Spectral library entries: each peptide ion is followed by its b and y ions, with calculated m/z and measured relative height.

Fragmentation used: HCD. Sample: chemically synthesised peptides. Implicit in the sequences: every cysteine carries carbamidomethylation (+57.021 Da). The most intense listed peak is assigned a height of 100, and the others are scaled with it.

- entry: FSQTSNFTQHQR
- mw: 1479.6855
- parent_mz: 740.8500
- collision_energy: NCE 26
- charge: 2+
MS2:
[175.12, 25] y(1)
[235.11, 12] b(2)
[303.18, 38] y(2)
[363.17, 10] b(3)
[440.24, 48] y(3)
[464.21, 16] b(4)
[509.25, 9] y(8)++
[559.77, 22] y(9)++
[568.30, 32] y(4)
[623.80, 76] y(10)++
[667.32, 83] y(11)++
[669.34, 49] y(5)
[816.41, 47] y(6)
[930.45, 51] y(7)
[1017.49, 88] y(8)
[1118.53, 100] y(9)
[1178.52, 15] b(10)
[1306.58, 14] b(11)
//

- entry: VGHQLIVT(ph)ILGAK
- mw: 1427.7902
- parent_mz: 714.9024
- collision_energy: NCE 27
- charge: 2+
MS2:
[147.11, 28] y(1)
[218.15, 14] y(2)
[275.17, 38] y(3)
[294.16, 61] b(3)
[388.26, 24] y(4)
[422.21, 53] b(4)
[501.34, 18] y(5)
[535.30, 64] b(5)
[636.86, 100] y(11)++
[648.38, 33] b(6)
[665.37, 62] y(12)++
[682.35, 16] y(6)
[747.45, 32] b(7)
[781.42, 23] y(7)
[894.51, 36] y(8)
[1007.59, 39] y(9)
[1154.63, 16] b(10)
//

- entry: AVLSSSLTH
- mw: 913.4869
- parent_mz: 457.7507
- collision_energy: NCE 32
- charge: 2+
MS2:
[156.08, 85] y(1)
[171.11, 85] b(2)
[257.12, 76] y(2)
[284.20, 8] b(3)
[370.21, 11] y(3)
[372.70, 2] y(7)++
[457.24, 25] y(4)
[544.27, 43] y(5)
[631.30, 100] y(6)
[744.39, 83] y(7)
[843.46, 1] y(8)
//

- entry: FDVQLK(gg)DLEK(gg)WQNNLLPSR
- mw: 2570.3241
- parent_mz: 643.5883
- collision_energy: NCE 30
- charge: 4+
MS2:
[175.12, 6] y(1)
[180.11, 7] y(3)++
[236.65, 1] y(4)++
[262.15, 2] y(2)
[263.10, 17] b(2)
[359.20, 100] y(3)
[362.17, 6] b(3)
[471.26, 4] y(8)++
[472.29, 53] y(4)
[480.74, 2] b(7)++
[490.23, 8] b(4)
[564.30, 2] y(9)++
[585.37, 19] y(5)
[603.31, 8] b(5)
[624.98, 2] b(13)+++
[685.37, 3] y(10)++
[699.41, 8] y(6)
[722.88, 1] b(10)++
[737.39, 2] y(16)+++
[749.89, 3] y(11)++
[806.43, 3] y(12)++
[813.46, 12] y(7)
[815.91, 2] b(11)++
[845.45, 5] b(6)
[863.95, 3] y(13)++
[879.94, 3] b(12)++
[936.97, 2] b(13)++
[941.52, 5] y(8)
[960.48, 4] b(7)
[985.02, 2] y(14)++
[993.99, 4] b(14)++
[1041.56, 2] y(15)++
[1050.53, 3] b(15)++
[1073.56, 2] b(8)
[1127.60, 2] y(9)
[1202.61, 2] b(9)
//

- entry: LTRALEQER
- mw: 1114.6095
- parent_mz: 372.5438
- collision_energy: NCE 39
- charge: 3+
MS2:
[175.12, 100] y(1)
[186.12, 2] b(3)++
[215.14, 5] b(2)
[304.16, 14] y(2)
[371.24, 26] b(3)
[432.22, 23] y(3)
[442.28, 25] b(4)
[451.25, 4] y(7)++
[501.77, 11] y(8)++
[555.36, 6] b(5)
[561.26, 16] y(4)
[674.35, 9] y(5)
[684.40, 2] b(6)
[745.38, 24] y(6)
//

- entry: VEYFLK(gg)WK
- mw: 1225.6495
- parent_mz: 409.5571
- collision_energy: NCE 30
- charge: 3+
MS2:
[147.11, 36] y(1)
[229.12, 90] b(2)
[288.17, 18] y(3)++
[333.19, 99] y(2)
[392.18, 50] b(3)
[418.24, 3] y(5)++
[539.25, 10] b(4)
[575.33, 100] y(3)
[652.33, 3] b(5)
[688.41, 68] y(4)
[835.48, 44] y(5)
//